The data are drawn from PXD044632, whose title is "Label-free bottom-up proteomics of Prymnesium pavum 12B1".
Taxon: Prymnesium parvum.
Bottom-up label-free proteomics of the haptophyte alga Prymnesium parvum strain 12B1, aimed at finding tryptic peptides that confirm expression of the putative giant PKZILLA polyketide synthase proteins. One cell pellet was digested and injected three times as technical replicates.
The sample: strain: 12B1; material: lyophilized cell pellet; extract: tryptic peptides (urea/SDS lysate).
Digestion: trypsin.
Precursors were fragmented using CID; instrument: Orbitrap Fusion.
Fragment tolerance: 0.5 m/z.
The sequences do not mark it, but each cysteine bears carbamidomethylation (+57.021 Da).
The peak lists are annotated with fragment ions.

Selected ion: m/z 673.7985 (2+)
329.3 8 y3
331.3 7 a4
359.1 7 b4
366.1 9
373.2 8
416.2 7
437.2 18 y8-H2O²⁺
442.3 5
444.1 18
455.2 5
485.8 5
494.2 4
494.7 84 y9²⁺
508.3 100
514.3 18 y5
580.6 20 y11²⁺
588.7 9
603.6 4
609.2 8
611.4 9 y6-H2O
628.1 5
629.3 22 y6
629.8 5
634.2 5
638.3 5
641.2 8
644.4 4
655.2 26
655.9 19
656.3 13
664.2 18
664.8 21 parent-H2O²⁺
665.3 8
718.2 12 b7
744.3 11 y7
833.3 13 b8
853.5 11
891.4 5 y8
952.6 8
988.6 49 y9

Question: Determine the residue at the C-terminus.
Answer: Arginine, i.e. R.

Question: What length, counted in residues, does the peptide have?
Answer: 13 amino acid residues.

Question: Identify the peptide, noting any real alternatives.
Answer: GEGDPFDDGKGPR (0.99)

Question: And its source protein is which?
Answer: Uncharacterized protein (AB1Y20_001293, A0AB34KC49), residues 40 to 52.

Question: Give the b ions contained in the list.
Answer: b4, b7 and b8.